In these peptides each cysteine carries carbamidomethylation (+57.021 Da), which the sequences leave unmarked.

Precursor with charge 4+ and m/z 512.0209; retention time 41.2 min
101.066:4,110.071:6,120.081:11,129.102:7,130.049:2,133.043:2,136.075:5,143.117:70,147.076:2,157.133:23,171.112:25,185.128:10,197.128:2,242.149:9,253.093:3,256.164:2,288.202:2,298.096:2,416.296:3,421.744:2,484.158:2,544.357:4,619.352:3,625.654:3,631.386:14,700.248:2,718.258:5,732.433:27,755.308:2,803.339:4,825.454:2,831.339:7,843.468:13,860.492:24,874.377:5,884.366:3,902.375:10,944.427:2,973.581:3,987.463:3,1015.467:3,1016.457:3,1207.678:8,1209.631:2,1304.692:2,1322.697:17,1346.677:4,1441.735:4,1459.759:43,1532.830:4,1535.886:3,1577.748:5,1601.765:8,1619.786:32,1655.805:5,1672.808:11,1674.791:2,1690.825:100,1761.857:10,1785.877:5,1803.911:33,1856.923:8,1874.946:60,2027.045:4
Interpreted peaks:
- 288.202: y2
- 416.296: y3
- 544.357: y4
- 631.386: y5
- 732.433: y6
- 860.492: y7
- 973.581: y8
- 1207.678: y10
- 1322.697: y11
- 1459.759: y12
- 1619.786: y13
- 1690.825: y14
- 1803.911: y15
- 1874.946: y16
- 625.654: y16(3+)
- 171.112: b2
- 242.149: b3
- 843.468: y7-NH3
- 421.744: y7-H2O(2+)
- 1304.692: y11-H2O
- 1601.765: y13-H2O
- 1672.808: y14-H2O
- 1856.923: y16-H2O
- 143.117: a2
- 157.133: int LA-CO
- 185.128: int LA
- 253.093: int HD
- 256.164: int AIA
- 298.096: int CH
- 484.158: int ACHD
- 110.071: immonium H
- 120.081: immonium F
- 133.043: immonium C(cam)
Peptide: GLAIACHDSFIQTSQKRI
Match probability: 0.99
Precursor mass error: +1.0 ppm
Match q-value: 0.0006
Protein: Protein S100-A11 (S100a11, P50543)

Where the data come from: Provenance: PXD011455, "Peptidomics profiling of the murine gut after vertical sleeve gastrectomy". The sample was taken from Mus musculus. Experimental condition: extract: 80% acetonitrile supernatant, HLB solid phase extraction, reduced and alkylated peptides. Peptides analyzed as is, no protease digest. The spectra were recorded on Q Exactive.